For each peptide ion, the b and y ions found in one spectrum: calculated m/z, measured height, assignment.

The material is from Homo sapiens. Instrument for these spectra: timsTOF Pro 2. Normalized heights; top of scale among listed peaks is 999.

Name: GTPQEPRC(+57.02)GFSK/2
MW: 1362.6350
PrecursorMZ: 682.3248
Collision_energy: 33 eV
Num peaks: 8
438.235 494 y4
754.366 803 y6
851.419 958 y7
980.462 762 y8
983.436 999 b9
1108.520 494 y9
1130.505 268 b10
1205.573 268 y10

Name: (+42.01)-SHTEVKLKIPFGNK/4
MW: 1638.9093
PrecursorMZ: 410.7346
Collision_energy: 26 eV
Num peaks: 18
261.156 444 y2
267.109 891 b2
281.653 552 y5^2+
318.177 216 y3
368.156 205 b3
419.227 268 b7^2+
465.246 358 y4
483.274 347 b8^2+
497.199 320 b4
539.816 34 b9^2+
562.298 198 y5
588.343 377 b10^2+
596.267 253 b5
687.411 999 y12^2+
724.362 257 b6
803.477 171 y7
837.446 235 b7
965.541 280 b8

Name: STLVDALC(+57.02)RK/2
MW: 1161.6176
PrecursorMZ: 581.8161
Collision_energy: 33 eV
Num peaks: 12
302.171 159 b3
303.214 178 y2
401.239 144 b4
463.245 287 y3
516.266 103 b5
576.329 135 y4
587.304 206 b6
647.366 660 y5
762.393 999 y6
861.461 422 y7
974.545 219 y8
1016.519 210 b9

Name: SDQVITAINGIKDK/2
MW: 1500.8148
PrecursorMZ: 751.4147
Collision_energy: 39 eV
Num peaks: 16
262.140 485 y2
331.125 999 b3
390.235 197 y3
430.193 245 b4
543.277 308 b5
560.340 168 y5
644.325 182 b6
674.383 272 y6
715.362 248 b7
787.467 269 y7
828.446 236 b8
858.504 290 y8
959.552 915 y9
999.511 176 b10
1072.636 464 y10
1171.704 176 y11

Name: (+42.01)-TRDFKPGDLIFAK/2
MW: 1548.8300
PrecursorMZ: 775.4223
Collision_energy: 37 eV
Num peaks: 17
218.150 830 y2
300.167 547 b2
365.218 502 y3
415.194 581 b3
562.262 339 b4
591.386 570 y5
690.357 745 b5
706.413 491 y6
763.435 999 y7
844.431 418 b7
860.488 847 y8
959.458 395 b8
1072.542 209 b9
1135.651 384 y10
1185.626 390 b10
1332.695 446 b11
1403.732 277 b12

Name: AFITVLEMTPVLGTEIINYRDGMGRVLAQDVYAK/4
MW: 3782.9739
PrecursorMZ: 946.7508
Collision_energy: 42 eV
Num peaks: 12
219.113 965 b2
332.197 999 b3
433.245 630 b4
532.313 445 b5
645.397 759 b6
774.440 575 b7
794.404 581 y7
907.488 150 y8
1006.528 691 b9
1235.131 979 y22^2+
1389.734 370 y25^2+
1440.258 280 y26^2+

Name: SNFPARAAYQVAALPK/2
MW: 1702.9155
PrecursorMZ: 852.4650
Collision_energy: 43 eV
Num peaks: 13
244.166 999 y2
349.151 415 b3
357.250 825 y3
499.324 258 y5
598.392 466 y6
673.342 561 b6
889.514 185 y8
978.479 191 b9
1106.538 208 b10
1205.606 152 b11
1276.643 354 b12
1347.680 421 b13
1460.765 219 b14

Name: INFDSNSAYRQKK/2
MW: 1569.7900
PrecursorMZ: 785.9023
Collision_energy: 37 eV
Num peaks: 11
228.134 999 b2
490.230 500 b4
722.431 297 y5
793.468 354 y6
880.500 316 y7
994.543 209 y8
1081.575 443 y9
1168.538 734 b10
1196.602 329 y10
1343.670 531 y11
1424.692 474 b12

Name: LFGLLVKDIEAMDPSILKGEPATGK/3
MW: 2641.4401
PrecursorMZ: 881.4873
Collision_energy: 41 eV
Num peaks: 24
261.160 807 b2
318.181 475 b3
431.265 899 b4
473.272 924 y5
550.819 999 y11^2+
599.346 924 y12^2+
600.355 891 b11^2+
643.418 932 b6
656.859 666 y13^2+
659.336 899 y7
757.898 833 y15^2+
787.431 799 y8
822.419 483 y16^2+
871.974 949 b16^2+
878.961 316 y17^2+
886.540 599 b8
900.515 533 y9
936.475 724 y18^2+
1000.522 75 y19^2+
1085.595 958 b20^2+
1106.598 583 y21^2+
1163.140 75 y22^2+
1191.651 699 y23^2+
1197.684 633 y12

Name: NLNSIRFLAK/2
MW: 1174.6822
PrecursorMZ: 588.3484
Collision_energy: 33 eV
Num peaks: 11
331.234 317 y3
429.209 872 b4
478.302 373 y4
634.404 908 y5
698.394 760 b6
747.488 457 y6
834.520 528 y7
845.463 352 b7
948.562 549 y8
958.547 999 b8
1029.584 302 b9

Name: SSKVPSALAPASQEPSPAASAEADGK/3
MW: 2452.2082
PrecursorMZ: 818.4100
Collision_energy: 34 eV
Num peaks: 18
550.765 568 y12^2+
612.833 999 b13^2+
677.310 258 y7
677.354 820 b14^2+
679.315 831 y14^2+
725.880 505 b15^2+
748.347 599 y8
806.876 741 y17^2+
819.384 583 y9
841.478 142 b9
842.395 473 y18^2+
853.441 195 b18^2+
916.437 363 y10
1009.568 279 b11
1100.522 300 y12
1125.548 494 b24^2+
1224.658 494 b13
1537.786 305 b16

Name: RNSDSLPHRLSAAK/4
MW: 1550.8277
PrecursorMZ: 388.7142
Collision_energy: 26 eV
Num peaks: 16
271.151 27 b2
280.625 184 b5^2+
289.187 60 y3
358.183 105 b3
376.219 147 y4
391.735 366 y7^2+
440.262 304 y8^2+
473.210 999 b4
489.303 84 y5
532.273 55 b9^2+
560.242 477 b5
588.815 109 b10^2+
645.404 82 y6
673.326 51 b6
782.463 111 y7
879.516 90 y8